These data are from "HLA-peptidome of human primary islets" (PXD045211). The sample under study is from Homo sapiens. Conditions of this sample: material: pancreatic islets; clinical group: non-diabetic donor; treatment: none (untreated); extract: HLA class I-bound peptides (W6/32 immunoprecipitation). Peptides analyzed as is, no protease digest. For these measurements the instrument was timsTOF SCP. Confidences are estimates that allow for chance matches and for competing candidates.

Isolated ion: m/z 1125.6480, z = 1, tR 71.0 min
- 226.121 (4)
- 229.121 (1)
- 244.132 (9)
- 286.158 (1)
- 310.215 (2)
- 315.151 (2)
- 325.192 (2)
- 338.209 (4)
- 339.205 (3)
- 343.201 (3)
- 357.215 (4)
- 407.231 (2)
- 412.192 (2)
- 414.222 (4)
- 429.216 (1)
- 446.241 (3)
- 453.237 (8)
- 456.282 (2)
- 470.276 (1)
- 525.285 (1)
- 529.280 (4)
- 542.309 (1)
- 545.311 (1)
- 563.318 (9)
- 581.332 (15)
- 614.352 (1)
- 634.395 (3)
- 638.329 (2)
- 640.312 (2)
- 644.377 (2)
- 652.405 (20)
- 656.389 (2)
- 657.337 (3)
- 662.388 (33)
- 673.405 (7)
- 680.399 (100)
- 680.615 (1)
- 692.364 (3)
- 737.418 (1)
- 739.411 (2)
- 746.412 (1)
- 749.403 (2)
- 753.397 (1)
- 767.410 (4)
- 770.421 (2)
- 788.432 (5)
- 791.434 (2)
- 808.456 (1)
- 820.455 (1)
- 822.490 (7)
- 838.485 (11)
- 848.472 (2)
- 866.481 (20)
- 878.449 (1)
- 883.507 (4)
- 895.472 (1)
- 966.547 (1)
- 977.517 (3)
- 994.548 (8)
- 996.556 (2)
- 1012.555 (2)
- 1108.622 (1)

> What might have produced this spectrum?
[Gln->pyro-Glu]-QLIDKVWQL 0.99

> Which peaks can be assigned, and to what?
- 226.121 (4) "n/a"
- 229.121 (1) "internal-ID"
- 244.132 (9) "internal-DK"
- 286.158 (1) "internal-VW"
- 310.215 (2) "a3"
- 315.151 (2) "internal-WQ"
- 325.192 (2) "n/a"
- 338.209 (4) "b3"
- 339.205 (3) "n/a"
- 343.201 (3) "internal-DKV"
- 357.215 (4) "internal-IDK"
- 407.231 (2) "n/a"
- 412.192 (2) "n/a"
- 414.222 (4) "internal-VWQ"
- 429.216 (1) "n/a"
- 446.241 (3) "y3"
- 453.237 (8) "b4"
- 456.282 (2) "internal-IDKV"
- 470.276 (1) "n/a"
- 525.285 (1) "n/a"
- 529.280 (4) "internal-DKVW"
- 542.309 (1) "internal-KVWQ"
- 545.311 (1) "y4"
- 563.318 (9) "b5-H2O"
- 581.332 (15) "b5"
- 614.352 (1) "n/a"
- 634.395 (3) "n/a"
- 638.329 (2) "n/a"
- 640.312 (2) "n/a"
- 644.377 (2) "n/a"
- 652.405 (20) "a6"
- 656.389 (2) "n/a"
- 657.337 (3) "n/a"
- 662.388 (33) "b6-H2O"
- 673.405 (7) "y5"
- 680.399 (100) "b6"
- 680.615 (1) "n/a"
- 692.364 (3) "n/a"
- 737.418 (1) "n/a"
- 739.411 (2) "n/a"
- 746.412 (1) "n/a"
- 749.403 (2) "n/a"
- 753.397 (1) "n/a"
- 767.410 (4) "n/a"
- 770.421 (2) "y6-H2O"
- 788.432 (5) "y6"
- 791.434 (2) "n/a"
- 808.456 (1) "n/a"
- 820.455 (1) "n/a"
- 822.490 (7) "n/a"
- 838.485 (11) "a7"
- 848.472 (2) "b7-H2O"
- 866.481 (20) "b7"
- 878.449 (1) "n/a"
- 883.507 (4) "y7-H2O"
- 895.472 (1) "n/a"
- 966.547 (1) "a8"
- 977.517 (3) "b8-NH3"
- 994.548 (8) "b8"
- 996.556 (2) "n/a"
- 1012.555 (2) "n/a"
- 1108.622 (1) "n/a"